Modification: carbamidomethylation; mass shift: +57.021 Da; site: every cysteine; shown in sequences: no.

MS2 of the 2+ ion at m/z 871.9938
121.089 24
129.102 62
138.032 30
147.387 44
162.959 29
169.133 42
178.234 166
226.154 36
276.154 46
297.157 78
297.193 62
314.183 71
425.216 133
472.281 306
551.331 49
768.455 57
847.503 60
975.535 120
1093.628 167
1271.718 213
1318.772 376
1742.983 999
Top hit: PAQQPKPVEPAKPVEK (prob. 90%)
Modified residues: none; Molecular formula: C79H131N21O23; Theoretical neutral mass: 1741.9727 Da; Precursor error: +0.2 ppm; Bond coverage: 6 of 15; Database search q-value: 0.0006; Precursor neutral mass: 1741.973 Da
Assigned peaks: y1-H2O 129.102 | internal-PK 226.154 | y2 276.154 | b3 297.157 | internal-PAK 297.193 | b4 425.216 | y4 472.281 | y7 768.455 | b9 975.535 | y10 1093.628 | b12 1271.718 | y12 1318.772 | precursor 1742.983

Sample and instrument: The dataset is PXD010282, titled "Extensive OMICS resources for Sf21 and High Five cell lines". Organisms in this study: Spodoptera frugiperda and Trichoplusia ni. Recorded for this sample: strain: High Five; material: cells; extract: tryptic peptides, high pH reversed-phase prefractionated; method: MaxQuant Andromeda peak list, HCD FTMS. Digestion was done with trypsin. Fragment peaks have been charge-reduced to 1+ wherever their charge could be determined.